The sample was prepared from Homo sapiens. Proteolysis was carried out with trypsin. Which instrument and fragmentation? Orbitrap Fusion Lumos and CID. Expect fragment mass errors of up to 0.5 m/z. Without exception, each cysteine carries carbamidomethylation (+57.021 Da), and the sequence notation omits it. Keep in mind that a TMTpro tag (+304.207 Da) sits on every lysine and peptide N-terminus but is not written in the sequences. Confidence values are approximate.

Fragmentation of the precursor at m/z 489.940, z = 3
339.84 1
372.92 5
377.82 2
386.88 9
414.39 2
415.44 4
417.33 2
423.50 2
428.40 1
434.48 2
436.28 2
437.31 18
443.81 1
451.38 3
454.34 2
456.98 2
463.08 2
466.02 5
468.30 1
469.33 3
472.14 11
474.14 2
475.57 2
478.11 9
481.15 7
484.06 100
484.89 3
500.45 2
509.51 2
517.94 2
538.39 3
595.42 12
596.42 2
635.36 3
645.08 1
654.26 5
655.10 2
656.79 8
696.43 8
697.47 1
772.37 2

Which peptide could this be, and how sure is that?
EGGSHTGSK
Reliability: secure, 99%

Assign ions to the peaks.
484.06 [p-H2O+++], 437.31 [b(6)++], 595.42 [y(3)+], 386.88 [b(5)++], 696.43 [y(4)+], 635.36 [b(4)+], 538.39 [y(2)+], 451.38 [y(1)+], 517.94 [y(8)++], 596.42 [y(3)+ M+1], 697.47 [y(4)+ M+1]

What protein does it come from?
Carboxyl-terminal PDZ ligand of neuronal nitric oxide synthase protein (NOS1AP, O75052), residues 246 to 254.